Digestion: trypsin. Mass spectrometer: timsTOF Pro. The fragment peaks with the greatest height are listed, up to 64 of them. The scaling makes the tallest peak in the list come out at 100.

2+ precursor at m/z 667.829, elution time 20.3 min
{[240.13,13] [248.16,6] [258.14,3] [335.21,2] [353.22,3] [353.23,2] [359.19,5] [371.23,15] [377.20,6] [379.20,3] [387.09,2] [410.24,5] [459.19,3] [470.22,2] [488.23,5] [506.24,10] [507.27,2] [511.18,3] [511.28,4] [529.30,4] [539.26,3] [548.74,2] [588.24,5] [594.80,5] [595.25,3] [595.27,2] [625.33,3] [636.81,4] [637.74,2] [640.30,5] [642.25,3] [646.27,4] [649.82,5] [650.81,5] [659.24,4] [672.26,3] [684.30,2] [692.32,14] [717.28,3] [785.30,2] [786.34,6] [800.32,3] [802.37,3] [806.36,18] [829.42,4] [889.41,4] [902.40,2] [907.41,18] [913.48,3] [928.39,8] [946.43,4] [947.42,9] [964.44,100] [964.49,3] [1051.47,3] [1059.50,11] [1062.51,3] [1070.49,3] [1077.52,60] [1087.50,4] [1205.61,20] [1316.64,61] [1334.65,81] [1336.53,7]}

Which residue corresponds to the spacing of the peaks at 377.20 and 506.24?
The gap equals 129.04 and corresponds to glutamate (E), which has a residue mass of 129.04.

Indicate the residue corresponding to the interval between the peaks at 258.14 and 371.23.
Here the gap is 113.09, a match for leucine or isoleucine (L/I) with its residue mass of 113.08.

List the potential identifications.
EKIGTNWEETK
Match confidence: secure, 99%

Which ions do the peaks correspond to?
ion	m/z
y2	248.16
y3	377.20
y4	506.24
y5	692.32
y6	806.36
y7	907.41
y8	964.44
y9	1077.52
y9²⁺	539.26
y10	1205.61
b2	258.14
b3	371.23
b5	529.30
b7	829.42
b9	1087.50
y3-H2O	359.19
y4-H2O	488.23
y8-H2O	946.43
y9-H2O	1059.50
y10-NH3²⁺	594.80
b2-H2O	240.13
b3-H2O	353.22
b4-H2O	410.24
b5-H2O	511.28
b6-H2O	625.33
parent	1334.65
int. GTNW	459.19

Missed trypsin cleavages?
Total missed: 1 (after K2).

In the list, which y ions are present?
y2, y3, y4, y5, y6, y7, y8, y9 and y10.

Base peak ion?
m/z 964.44 is y8: the last 8 residues (GTNWEETK), charge 1+.

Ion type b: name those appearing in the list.
b2, b3, b5, b7 and b9.